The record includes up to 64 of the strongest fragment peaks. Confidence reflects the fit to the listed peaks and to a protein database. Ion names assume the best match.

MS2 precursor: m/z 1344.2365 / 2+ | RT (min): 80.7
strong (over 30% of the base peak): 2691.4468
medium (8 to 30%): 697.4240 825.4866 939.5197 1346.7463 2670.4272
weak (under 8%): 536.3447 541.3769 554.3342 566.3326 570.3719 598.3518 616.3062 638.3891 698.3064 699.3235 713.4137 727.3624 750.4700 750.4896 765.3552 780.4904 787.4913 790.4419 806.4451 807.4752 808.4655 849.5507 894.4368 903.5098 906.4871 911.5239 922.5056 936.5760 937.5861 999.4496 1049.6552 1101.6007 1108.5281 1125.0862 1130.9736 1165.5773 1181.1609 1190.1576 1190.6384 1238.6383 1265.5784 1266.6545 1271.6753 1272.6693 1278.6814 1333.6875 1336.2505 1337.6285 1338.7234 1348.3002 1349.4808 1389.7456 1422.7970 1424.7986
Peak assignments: {"y4": 536.3447, "y6 +LT": 750.4700, "y7 +V": 849.5507, "y8 +S": 936.5760, "y9 +I": 1049.6552, "b6": 598.3518, "b7 +V": 697.4240, "b8 +Q": 825.4866, "b9 +N": 939.5197, "b12 +PET": 1266.6545, "y12-H2O": 1346.7463, "b8-H2O": 807.4752, "b8-NH3": 808.4655, "b9-NH3": 922.5056, "a9": 911.5239, "y8 13C": 937.5861}
Candidate peptides:
1. VLGSIQVQNPETGGEEISVLTLIYK (90%)
Modifications: none | Theoretical neutral mass: 2686.4429 Da | Intensity explained: 31% | Backbone bonds with an ion: 10 of 24 | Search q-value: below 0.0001 | Protein's organism: Flavobacterium johnsoniae | Precursor neutral mass: 2686.458 Da | Residues the ladder does not order: V1-Q6, P10-T12, G13-E16, L20-T21, L22-K25

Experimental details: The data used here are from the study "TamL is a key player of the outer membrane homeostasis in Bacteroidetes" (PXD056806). Derived from Flavobacterium johnsoniae. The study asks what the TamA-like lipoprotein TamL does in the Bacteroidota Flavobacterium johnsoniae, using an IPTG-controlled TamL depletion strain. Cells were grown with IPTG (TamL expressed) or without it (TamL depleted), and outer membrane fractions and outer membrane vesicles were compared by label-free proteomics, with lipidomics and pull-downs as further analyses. Conditions of this sample: medium: CYE medium. Enzymatic digestion was performed using trypsin. Analysis was carried out on timsTOF Pro.